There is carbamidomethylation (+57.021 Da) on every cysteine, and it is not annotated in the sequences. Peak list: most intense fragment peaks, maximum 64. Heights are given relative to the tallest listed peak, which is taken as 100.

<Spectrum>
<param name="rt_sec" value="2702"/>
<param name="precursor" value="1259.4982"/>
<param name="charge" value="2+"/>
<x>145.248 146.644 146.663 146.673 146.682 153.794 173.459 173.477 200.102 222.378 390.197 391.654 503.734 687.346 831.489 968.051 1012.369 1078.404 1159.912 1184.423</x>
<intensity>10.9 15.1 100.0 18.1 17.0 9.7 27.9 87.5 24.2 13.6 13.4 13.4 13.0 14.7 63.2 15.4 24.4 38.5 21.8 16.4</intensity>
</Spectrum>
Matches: {"AQYPNLCQACQGDCSCSQNEK": 0.90}
PTMs: only the fixed ones | Theoretical neutral mass: 2516.9777 Da | Intensity explained: 24% | Bond coverage: 6 of 20 | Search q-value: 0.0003 | Precursor neutral mass: 2516.982 Da | Order not shown by the fragments: A1-Q2, P4-L6, C7-Q11, G12-D13, C14-Q18, N19-K21
Ion assignments: y3 = 390.197 | y8 = 1012.369 | y10 = 1184.423 | y18 2+ = 1078.404 | b2 = 200.102 | b6 = 687.346

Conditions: organism=Labeo rohita. Sample details: material: intestine tissue; treatment: vehicle (PBS injection); time: 48 hours post infection. Enzymatic digestion was performed using trypsin. Note that the data were acquired on Orbitrap Fusion with HCD fragmentation.